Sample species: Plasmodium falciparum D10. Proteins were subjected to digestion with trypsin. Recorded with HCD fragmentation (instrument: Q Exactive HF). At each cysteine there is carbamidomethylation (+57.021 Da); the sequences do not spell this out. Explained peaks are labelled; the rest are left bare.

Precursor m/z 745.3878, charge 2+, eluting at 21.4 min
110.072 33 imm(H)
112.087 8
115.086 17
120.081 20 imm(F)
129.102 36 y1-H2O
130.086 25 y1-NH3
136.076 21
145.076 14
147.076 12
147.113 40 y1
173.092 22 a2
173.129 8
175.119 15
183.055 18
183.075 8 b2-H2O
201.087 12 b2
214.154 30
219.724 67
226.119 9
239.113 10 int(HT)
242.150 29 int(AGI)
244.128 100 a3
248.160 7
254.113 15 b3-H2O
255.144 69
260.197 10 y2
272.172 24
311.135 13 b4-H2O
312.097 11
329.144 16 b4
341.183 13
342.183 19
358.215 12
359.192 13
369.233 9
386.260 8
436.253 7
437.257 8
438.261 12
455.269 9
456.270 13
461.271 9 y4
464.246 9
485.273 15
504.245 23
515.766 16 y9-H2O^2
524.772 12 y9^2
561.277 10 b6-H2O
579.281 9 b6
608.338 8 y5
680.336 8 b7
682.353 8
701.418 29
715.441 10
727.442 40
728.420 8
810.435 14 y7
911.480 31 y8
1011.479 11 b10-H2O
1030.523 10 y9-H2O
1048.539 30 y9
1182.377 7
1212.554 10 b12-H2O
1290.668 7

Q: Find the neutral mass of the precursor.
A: Applying (m/z − 1.00728) × 2 yields 1488.761 Da.

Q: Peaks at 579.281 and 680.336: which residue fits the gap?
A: Between the peaks lies a gap of 101.055, matching threonine (T), for which the residue mass is 101.048.

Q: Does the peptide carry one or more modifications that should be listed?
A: No, nothing to report.

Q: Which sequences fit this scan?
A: EAAGIHTTTFNSIK - high, 99%

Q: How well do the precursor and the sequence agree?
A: The error is +2.5 ppm, given a calculated m/z of 745.3859.